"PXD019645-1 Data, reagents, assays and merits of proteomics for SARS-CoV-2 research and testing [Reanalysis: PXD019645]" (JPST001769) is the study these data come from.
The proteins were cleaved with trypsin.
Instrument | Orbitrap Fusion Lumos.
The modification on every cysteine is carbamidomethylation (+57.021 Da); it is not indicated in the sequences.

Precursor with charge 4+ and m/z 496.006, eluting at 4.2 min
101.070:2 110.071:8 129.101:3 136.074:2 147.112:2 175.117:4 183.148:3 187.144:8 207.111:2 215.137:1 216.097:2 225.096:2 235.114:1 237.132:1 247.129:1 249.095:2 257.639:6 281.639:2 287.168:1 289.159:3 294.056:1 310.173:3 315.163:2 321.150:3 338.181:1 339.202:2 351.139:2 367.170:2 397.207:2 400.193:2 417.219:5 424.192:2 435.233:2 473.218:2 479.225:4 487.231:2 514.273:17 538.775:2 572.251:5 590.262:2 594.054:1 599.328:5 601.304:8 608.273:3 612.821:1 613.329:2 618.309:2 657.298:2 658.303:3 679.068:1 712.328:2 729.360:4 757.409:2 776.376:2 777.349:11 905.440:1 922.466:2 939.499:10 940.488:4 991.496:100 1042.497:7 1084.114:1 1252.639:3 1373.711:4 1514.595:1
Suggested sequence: TQHGPSPTVHPIQSPQNR (99%)
Mods: none | Matched intensity: 37% | Bond coverage: 12 of 17 | Observed mass: 1979.995 Da
Fragment ions: y1 at 175.117 | y2 at 289.159 | y3 at 417.219 | y4 at 514.273 | y4²⁺ at 257.639 | y5 at 601.304 | y6 at 729.360 | y8 at 939.499 | y9²⁺ at 538.775 | y12 at 1373.711 | y17²⁺ at 940.488 | b3 at 367.170 | b4 at 424.192 | b6 at 608.273 | b9 at 905.440 | b10 at 1042.497 | b12 at 1252.639 | y3-NH3 at 400.193 | y6-NH3 at 712.328 | y8-NH3 at 922.466 | b6-H2O at 590.262 | b12-NH3²⁺ at 618.309 | int TVH at 338.181 | int PIQ at 339.202 | int PTVH at 435.233 | Imm-Q at 101.070 | Imm-H at 110.071